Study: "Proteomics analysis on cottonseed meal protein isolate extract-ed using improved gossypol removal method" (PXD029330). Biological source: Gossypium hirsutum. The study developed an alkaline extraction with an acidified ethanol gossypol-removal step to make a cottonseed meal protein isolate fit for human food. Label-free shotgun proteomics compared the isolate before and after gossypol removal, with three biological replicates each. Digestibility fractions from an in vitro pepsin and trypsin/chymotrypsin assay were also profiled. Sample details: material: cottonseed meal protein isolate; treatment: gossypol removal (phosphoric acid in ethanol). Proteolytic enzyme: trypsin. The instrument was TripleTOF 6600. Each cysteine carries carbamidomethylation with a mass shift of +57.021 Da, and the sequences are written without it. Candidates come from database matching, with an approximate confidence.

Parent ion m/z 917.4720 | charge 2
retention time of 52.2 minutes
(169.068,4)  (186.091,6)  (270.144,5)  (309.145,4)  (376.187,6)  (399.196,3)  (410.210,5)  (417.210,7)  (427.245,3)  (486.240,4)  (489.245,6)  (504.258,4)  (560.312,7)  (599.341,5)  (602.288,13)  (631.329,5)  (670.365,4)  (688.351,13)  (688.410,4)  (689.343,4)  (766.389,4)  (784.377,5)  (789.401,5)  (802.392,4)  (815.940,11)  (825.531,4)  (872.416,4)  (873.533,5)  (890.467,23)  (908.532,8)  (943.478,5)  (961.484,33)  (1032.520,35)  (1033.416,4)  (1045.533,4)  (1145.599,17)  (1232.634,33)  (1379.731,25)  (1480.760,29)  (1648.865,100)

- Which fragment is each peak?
  y_4 376.187
y_6 +AI 560.312
y_7 +A 631.329
y_8 +G 688.351
y_9 +T 789.401
y_10 +T 890.467
y_11 +A 961.484
y_12 +A 1032.520
y_13 +I 1145.599
y_14 +S 1232.634
y_15 +F 1379.731
y_16 +T 1480.760
y_18 +PA 1648.865
b_2 +GQ 186.091
b_6 602.288
b_8 +SI 802.392
b_11 +AAT 1045.533
y_8-H2O 670.365
y_11-H2O 943.478
y_18-H2O 2+ 815.940
int PAT 270.144
int PATF 417.210

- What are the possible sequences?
  GQPATFSIAATTGAAIDGGK 99%

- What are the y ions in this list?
  y4, y6, y7, y8, y9, y10, y11, y12, y13, y14, y15, y16 and y18.

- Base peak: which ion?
  The identity of the m/z 1648.865 peak is y_18: the last 18 residues (PATFSIAATTGAAIDGGK), charge 1+.

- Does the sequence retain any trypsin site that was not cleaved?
  Zero missed sites.